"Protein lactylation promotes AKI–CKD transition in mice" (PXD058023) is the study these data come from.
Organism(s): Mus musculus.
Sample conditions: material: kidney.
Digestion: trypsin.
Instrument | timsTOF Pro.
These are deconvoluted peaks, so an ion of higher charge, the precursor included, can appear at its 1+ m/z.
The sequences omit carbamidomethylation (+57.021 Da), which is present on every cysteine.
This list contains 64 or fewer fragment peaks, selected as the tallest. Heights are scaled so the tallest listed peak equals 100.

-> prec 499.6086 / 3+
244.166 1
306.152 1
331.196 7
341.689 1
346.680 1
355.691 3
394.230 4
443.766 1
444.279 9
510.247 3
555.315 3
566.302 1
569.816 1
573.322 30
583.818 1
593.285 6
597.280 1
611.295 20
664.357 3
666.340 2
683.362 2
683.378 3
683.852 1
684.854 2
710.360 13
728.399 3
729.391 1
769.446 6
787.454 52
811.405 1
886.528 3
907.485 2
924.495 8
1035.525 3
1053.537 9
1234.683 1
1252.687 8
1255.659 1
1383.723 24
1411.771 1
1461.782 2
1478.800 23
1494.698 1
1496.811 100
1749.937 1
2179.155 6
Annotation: 244.166 -> y2+ +PK, 331.196 -> y3+ +S, 444.279 -> y4+ +L, 573.322 -> y5+ +E, 787.454 -> y6+ +K(+86.04), 394.230 -> y6++, 886.528 -> y7+ +V, 443.766 -> y7++, 1252.687 -> y10+ +HQT, 1383.723 -> y11+ +M, 510.247 -> b4+, 611.295 -> b5+ +T, 306.152 -> b5++, 710.360 -> b6+ +V, 355.691 -> b6++, 924.495 -> b7+ +K(+86.04), 1053.537 -> b8+ +E, 583.818 -> b9++ +L, 555.315 -> y5-H2O+, 769.446 -> y6-H2O+, 1234.683 -> y10-H2O+, 683.362 -> y11-H2O++, 683.852 -> y11-NH3++, 593.285 -> b5-H2O+, 346.680 -> b6-H2O++, 1035.525 -> b8-H2O+, 1496.811 -> precursor+
Potential peptides:
1) IMHQTVK(+86.04)ELSPK 0.90
Modifications: hydroxyisobutyrylation on K7; Chemical formula: C66H113N17O20S; Matched intensity: 85%; Backbone bonds with an ion: 9 of 11; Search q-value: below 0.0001; From protein: Hexokinase-1 (Hk1, P17710); Protein positions: 930-941; Stretches of unproven order: H3-Q4, P11-K12